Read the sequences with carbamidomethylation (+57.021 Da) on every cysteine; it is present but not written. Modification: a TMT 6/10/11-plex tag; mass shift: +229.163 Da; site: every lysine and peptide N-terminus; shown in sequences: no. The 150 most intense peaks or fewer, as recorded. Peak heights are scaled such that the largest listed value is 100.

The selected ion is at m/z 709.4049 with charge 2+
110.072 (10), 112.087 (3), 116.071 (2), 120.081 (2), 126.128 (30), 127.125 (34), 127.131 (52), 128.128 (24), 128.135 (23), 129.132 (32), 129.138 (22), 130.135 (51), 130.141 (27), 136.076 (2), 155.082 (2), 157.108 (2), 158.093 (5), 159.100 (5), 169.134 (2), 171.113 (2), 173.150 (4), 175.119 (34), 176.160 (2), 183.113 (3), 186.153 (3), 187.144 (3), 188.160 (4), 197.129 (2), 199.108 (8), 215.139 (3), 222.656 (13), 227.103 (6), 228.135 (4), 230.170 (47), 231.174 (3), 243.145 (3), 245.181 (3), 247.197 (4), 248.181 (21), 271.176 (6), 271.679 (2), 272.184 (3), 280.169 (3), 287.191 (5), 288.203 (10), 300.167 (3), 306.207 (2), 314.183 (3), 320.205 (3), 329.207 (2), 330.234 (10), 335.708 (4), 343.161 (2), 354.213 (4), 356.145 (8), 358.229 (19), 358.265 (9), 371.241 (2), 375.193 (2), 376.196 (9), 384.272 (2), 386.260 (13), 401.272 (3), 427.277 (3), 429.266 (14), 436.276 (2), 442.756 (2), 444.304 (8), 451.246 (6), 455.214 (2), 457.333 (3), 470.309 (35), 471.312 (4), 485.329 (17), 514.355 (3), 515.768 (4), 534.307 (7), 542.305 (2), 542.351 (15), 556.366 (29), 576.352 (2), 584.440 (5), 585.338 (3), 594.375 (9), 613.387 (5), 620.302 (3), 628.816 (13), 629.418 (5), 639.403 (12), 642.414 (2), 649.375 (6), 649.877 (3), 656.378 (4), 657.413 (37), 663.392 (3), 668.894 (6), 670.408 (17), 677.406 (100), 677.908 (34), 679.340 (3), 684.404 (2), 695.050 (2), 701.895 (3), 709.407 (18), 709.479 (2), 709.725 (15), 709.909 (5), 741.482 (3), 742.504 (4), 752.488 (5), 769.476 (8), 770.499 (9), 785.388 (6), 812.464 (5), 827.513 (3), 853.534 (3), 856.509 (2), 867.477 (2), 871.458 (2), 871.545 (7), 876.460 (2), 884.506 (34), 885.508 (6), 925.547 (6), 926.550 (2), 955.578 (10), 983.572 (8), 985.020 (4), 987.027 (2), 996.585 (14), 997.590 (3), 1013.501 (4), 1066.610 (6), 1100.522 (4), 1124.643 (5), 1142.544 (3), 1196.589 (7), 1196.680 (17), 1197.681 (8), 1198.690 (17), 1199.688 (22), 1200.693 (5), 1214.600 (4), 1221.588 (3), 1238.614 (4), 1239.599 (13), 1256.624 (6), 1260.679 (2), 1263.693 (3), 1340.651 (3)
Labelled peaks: 175.119 (y1 +R); 288.203 (y2 +I); 534.307 (y4 +VM[+15.9949]); 876.460 (y7 +QVD); 358.229 (b1 +Q); 429.266 (b2 +A); 542.351 (b3 +L); 670.408 (b4 +Q); 769.476 (b5 +V); 884.506 (b6 +D); 983.572 (b7 +V); 157.108 (y1-H2O); 158.093 (y1-NH3); 271.176 (y2-NH3); 371.241 (y3-CH4SO); 470.309 (y4-CH4SO); 585.338 (y5-CH4SO); 684.404 (y6-CH4SO); 812.464 (y7-CH4SO); 925.547 (y8-CH4SO); 996.585 (y9-CH4SO); 867.477 (b6-NH3); 1066.610 (b8-CH4SO); 330.234 (a1); 401.272 (a2); 514.355 (a3); 642.414 (a4); 741.482 (a5); 856.509 (a6); 955.578 (a7); 677.406 (p-CH4SO++); 709.407 (p++); 343.161 (internal-QVD); 112.087 (immonium R-NH3); 230.170 (cleaved tag); 126.128 (reporter ion); 127.125 (reporter ion); 127.131 (reporter ion); 128.128 (reporter ion); 128.135 (reporter ion); 129.132 (reporter ion); 129.138 (reporter ion); 130.135 (reporter ion); 130.141 (reporter ion); 231.174 (cleaved tag isotope); 471.312 (y4-CH4SO isotope); 677.908 (p-CH4SO++ isotope); 709.909 (p++ isotope); 885.508 (b6 isotope); 926.550 (y8-CH4SO isotope); 997.590 (y9-CH4SO isotope)
Match: QALQVDVM[+15.9949]IR
Est. probability: 99%
Also possible: nothing close
Elemental formula: C58[13C]4H109N16[15N]O18S
Precursor error: -0.7 ppm
Share of listed intensity explained: 58%
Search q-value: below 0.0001
Species: Synechococcus elongatus
Observed mass: 1416.795 Da
Residues the ladder does not order: none
Further peaks fit a co-eluting peptide: GVVATLTPEEVNEDRLR (3+), giving 386.260 (b2); 444.304 (y3); 485.329 (b3); 556.366 (b4); 657.413 (b5); 770.499 (b6); 871.545 (b7); 1256.624 (y10)

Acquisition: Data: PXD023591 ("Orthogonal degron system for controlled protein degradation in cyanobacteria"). Derived from Synechococcus elongatus PCC 7942 = FACHB-805. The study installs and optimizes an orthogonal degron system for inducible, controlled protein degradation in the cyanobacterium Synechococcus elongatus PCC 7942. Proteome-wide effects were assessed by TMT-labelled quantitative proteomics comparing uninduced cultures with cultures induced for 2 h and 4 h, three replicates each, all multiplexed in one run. Conditions of this sample: strain: PCC 7942; method: TMT labelling, nanoLC-MS/MS Q Exactive HF-X, HCD DDA; mixed conditions: uninduced, 2 h induced, 4 h induced degron system (3 replicates each). The protein sample was treated with trypsin for digestion.